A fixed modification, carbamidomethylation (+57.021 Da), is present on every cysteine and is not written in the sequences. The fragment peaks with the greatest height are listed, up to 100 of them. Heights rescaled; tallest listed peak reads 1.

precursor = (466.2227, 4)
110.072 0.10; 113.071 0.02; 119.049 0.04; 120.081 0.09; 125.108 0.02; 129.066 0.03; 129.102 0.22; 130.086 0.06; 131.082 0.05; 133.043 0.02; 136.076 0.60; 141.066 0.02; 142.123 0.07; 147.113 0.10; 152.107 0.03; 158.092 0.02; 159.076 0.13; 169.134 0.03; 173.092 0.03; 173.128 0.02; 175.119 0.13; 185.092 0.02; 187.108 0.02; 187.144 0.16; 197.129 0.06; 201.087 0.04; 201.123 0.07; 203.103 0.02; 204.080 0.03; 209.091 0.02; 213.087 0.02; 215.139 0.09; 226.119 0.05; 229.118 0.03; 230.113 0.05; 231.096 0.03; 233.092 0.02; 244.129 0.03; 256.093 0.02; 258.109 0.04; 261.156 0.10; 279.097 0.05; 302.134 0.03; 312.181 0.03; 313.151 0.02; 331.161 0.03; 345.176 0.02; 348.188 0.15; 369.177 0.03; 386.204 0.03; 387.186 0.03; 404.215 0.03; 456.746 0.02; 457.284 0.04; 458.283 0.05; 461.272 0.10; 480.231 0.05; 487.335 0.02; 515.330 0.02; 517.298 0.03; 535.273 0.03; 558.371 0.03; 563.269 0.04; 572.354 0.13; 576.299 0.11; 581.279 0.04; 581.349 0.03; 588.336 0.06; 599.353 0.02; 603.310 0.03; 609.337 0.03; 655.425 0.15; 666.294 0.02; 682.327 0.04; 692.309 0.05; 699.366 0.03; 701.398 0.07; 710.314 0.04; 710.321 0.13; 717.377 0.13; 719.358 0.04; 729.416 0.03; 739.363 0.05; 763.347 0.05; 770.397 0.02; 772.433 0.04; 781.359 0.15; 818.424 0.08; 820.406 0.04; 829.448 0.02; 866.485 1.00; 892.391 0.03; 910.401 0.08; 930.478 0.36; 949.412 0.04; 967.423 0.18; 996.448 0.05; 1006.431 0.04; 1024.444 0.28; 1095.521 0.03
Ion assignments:
110.072 imm H
129.102 y1-H2O
130.086 y1-NH3
131.082 y2²⁺
136.076 imm Y
147.113 y1
244.129 y2-NH3
258.109 int. AEG
261.156 y2
302.134 int. TEA
331.161 y3-NH3
348.188 y3
461.272 y4
480.231 b4
563.269 b5-H2O
576.299 y5
581.279 b5
682.327 a6
692.309 b6-H2O
710.321 b6
739.363 y6
763.347 b7-H2O
781.359 b7
892.391 b8-H2O
910.401 b8
949.412 b9-H2O
967.423 b9
996.448 a10
1006.431 b10-H2O
1024.444 b10
Possible identities:
  RGEHTEAEGGVYDISNK - confident, 99%
Molecular formula: C77H120N24O30 | Calculated mass: 1860.8602 Da | Precursor mass error: +0.8 ppm | Explained intensity: 41% | Bond coverage: 13 of 16 | Neutral mass: 1860.862 Da | Order taken from the database: R1-H4

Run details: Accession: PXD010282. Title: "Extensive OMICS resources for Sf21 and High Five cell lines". The study covers Spodoptera frugiperda and Trichoplusia ni. Enzyme used for proteolysis: trypsin. These are deconvoluted peaks, so an ion of higher charge, the precursor included, can appear at its 1+ m/z.